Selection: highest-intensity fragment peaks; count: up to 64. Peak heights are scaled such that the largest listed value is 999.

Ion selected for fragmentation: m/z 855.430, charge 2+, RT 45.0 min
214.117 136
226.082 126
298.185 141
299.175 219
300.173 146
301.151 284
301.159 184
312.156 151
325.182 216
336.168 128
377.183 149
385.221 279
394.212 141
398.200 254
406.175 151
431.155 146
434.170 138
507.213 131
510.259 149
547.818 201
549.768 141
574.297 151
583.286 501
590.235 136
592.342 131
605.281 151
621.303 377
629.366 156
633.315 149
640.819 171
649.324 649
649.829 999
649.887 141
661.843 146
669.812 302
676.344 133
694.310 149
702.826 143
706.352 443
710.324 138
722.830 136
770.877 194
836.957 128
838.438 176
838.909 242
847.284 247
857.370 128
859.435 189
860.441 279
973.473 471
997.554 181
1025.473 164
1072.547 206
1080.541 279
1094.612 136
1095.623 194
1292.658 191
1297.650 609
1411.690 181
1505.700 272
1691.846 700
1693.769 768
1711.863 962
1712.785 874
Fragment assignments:
m/z 583.29: y5
m/z 859.44: y7
m/z 973.47: y8
m/z 1072.55: y9
m/z 1297.65: y11
m/z 649.32: y11(2+)
m/z 1411.69: y12
m/z 706.35: y12(2+)
m/z 299.18: b3
m/z 510.26: b5
m/z 301.16: y3-H2O
m/z 640.82: y11-NH3(2+)
m/z 621.30: b6-NH3
m/z 377.18: internal VNY
m/z 649.83: y11(2+) 13C
Sequence: VAQNPQVNYLTYSGR
P(correct): 99%
Other candidates: none
PTMs: none | Molecular formula: C75H116N22O24 | Monoisotopic mass: 1708.8533 Da | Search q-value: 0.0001 | Observed mass: 1708.845 Da | Stretches of unproven order: V1-Q3, Y9-L10, T11-R15

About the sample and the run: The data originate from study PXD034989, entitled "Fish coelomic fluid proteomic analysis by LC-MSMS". Proteolysis was carried out with trypsin. These spectra were measured on timsTOF Pro.